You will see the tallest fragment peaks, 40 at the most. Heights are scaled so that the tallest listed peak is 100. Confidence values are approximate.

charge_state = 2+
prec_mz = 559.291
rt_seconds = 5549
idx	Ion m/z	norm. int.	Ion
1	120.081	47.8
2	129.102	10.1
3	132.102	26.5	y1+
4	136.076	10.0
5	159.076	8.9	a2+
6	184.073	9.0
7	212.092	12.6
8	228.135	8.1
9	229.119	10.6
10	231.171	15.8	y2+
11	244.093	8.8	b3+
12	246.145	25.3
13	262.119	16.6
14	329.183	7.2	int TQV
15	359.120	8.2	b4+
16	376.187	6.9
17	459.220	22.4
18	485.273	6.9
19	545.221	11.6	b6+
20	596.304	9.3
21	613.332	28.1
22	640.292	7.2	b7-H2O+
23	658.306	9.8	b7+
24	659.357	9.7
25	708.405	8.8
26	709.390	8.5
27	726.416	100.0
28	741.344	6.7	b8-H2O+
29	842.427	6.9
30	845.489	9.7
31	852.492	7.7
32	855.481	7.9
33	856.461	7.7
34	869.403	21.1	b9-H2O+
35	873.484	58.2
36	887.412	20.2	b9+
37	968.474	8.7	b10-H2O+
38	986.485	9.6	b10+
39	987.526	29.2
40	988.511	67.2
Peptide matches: {"GEGDSVITQVL": "high, 99%"}
Modifications: none; Bonds covered: 6 of 10; Protein match: PC4 and SFRS1-interacting protein (PSIP1, O75475); Residues whose order the peaks leave open: G1-G3, S5-V6, T8-Q9
Further peaks fit a co-eluting peptide: KLQDQIFNL/2 at m/z 559.81, with y2+ 246.145, b4+ 485.273, b5+ 613.332, b6+ 726.416, b7+ 873.484, b8+ 987.526

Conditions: Material from Homo sapiens was analysed. Sample conditions: material: primary tumor tissue (colon); clinical group: colorectal adenocarcinoma; extract: HLA class I peptides (W6/32 immunoprecipitation). Enzyme: none (no digestion step). Spectra were acquired on Orbitrap Ascend.